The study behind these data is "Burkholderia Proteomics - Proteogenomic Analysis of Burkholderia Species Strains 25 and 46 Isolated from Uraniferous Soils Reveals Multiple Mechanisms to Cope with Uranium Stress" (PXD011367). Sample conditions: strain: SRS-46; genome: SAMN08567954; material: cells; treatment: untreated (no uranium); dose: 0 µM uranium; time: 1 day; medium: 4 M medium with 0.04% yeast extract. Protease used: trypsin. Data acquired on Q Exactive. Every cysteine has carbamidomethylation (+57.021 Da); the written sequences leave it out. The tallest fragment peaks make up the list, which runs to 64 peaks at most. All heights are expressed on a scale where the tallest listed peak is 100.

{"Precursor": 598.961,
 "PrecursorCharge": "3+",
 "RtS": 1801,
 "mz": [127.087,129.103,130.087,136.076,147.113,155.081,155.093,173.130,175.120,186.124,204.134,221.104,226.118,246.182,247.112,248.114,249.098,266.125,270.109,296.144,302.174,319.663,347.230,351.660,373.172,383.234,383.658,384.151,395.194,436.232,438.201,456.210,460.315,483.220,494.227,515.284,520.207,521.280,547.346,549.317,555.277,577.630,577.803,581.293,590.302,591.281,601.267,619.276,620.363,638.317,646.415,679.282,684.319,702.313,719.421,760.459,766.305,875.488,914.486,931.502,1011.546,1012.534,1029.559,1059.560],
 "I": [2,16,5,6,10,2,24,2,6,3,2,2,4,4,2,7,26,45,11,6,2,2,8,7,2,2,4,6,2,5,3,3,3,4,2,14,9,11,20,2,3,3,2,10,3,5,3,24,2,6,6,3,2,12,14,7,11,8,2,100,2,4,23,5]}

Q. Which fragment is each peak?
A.
* 619.276 = b5
* 1029.559 = y10
* 547.346 = y5
* 129.103 = y1-H2O
* 515.284 = y10++
* 702.313 = b6-CH4SO
* 766.305 = b6
* 270.109 = int PGD
* 147.113 = y1
* 520.207 = b4
* 347.230 = y3
* 875.488 = y8
* 760.459 = y7
* 384.151 = int PGDN
* 646.415 = y6
* 130.087 = y1-NH3
* 591.281 = a5
* 1012.534 = y10-NH3
* 246.182 = y2
* 483.220 = int PGDNV
* 383.658 = b6++
* 226.118 = b2-H2O
* 555.277 = b5-CH4SO
* 601.267 = b5-H2O
* 460.315 = y4
* 456.210 = b4-CH4SO
* 577.630 = precursor-CH4SO+++
* 1011.546 = y10-H2O
* 302.174 = int SIT
* 373.172 = b3

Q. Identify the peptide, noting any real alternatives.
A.
#1 DKEM[Oxidation]VM[Oxidation]PGDNVSITVK (prob. 0.99)

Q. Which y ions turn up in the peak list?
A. y1, y2, y3, y4, y5, y6, y7, y8 and y10.

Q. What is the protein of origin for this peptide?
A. Elongation factor Tu (tuf, P33167, Burkholderia cepacia), residues 349 to 364; it is shared, with other genes numbering 1.

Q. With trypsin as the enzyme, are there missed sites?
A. 1 (after K2).